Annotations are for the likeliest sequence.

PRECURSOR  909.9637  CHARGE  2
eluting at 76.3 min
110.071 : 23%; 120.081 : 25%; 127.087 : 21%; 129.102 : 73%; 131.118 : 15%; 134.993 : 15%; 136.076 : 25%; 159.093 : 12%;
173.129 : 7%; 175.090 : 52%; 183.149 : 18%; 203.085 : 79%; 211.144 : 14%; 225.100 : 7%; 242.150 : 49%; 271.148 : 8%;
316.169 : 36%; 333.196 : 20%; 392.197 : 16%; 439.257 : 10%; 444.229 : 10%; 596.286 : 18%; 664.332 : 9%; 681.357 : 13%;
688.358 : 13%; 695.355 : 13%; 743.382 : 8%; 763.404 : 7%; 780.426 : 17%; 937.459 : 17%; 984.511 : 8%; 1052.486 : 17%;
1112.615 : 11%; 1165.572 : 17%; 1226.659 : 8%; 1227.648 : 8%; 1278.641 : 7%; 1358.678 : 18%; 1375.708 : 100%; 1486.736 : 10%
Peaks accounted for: 392.20 [y_3 +KNM] | 596.29 [y_5 +GF] | 695.36 [y_6 +V] | 937.46 [y_8 +NQ] | 1052.49 [y_9 +D] | 1165.57 [y_10 +L] | 1375.71 [y_12 +PL] | 688.36 [y_12++] | 203.09 [b_2 +AM] | 316.17 [b_3 +L] | 444.23 [b_4 +Q] | 1358.68 [y_12-NH3] | 1486.74 [y_13-NH3] | 743.38 [y_13-H2O++] | 175.09 [a_2] | 183.15 [PL-CO internal] | 211.14 [PL internal] | 242.15 [LQ internal] | 333.20 [GFK internal] | 439.26 [PLLD internal] | 681.36 [PLLDNQ internal] | 120.08 [immonium F]
Interpretation: AMLQPLLDNQVGFKNM - almost certain
Mods: none; Backbone bonds with an ion: 9 of 15; Precursor neutral mass: 1817.913 Da; Residues whose order the peaks leave open: A1-M2, P5-L6, N9-Q10, G12-F13, K14-M16

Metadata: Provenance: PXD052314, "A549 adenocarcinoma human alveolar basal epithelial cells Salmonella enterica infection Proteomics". Organisms in this study: Escherichia coli and Homo sapiens. Experimental condition: strain: A549; material: cells. Keep in mind that nobody digested this sample with a protease before measuring it. Acquisition: HCD on Orbitrap Exploris 480.